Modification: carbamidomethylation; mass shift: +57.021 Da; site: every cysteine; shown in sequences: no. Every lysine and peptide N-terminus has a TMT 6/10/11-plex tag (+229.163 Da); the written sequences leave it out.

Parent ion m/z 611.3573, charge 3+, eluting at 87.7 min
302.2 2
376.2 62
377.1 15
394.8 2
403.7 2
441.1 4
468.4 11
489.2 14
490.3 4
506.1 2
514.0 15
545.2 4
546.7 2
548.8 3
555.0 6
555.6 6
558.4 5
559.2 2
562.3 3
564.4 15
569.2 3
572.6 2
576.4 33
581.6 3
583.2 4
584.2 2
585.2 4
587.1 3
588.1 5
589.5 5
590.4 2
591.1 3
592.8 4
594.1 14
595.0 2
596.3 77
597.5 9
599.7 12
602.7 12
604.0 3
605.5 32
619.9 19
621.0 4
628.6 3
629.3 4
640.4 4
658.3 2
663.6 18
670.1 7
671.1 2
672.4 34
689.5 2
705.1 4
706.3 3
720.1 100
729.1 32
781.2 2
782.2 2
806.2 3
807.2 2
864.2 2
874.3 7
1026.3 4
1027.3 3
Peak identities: 376.2 -> y1 | 489.2 -> y2 | 576.4 -> y3 | 514.0 -> b7(2+) | 564.4 -> b8(2+) | 672.4 -> b10(2+) | 729.1 -> b11(2+) | 619.9 -> b9-H2O(2+) | 720.1 -> b11-H2O(2+) | 605.5 -> prec-H2O(3+) | 377.1 -> y1+i | 490.3 -> y2+i
Peptide call: LVDLPCVTESLK - 98%
Chemical formula: C76[13C]8H144N16[15N]2O24S
Calculated monoisotopic mass: 1831.0531 Da
Precursor error: -1.6 ppm
Share of listed intensity explained: 55%
Cleavages seen: 5 of 11
Source protein: Transcription initiation factor TFIID subunit 7 (Taf7, Q9R1C0)
Residues: 67-78
Protein's organism: Mus musculus
Stretches of unproven order: L1-V7

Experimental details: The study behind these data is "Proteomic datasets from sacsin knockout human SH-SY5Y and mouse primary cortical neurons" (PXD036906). The sample was obtained from Mus musculus. The proteins had been digested by trypsin. Spectra were acquired by CID fragmentation. Fragment m/z values are accurate only to about 0.5.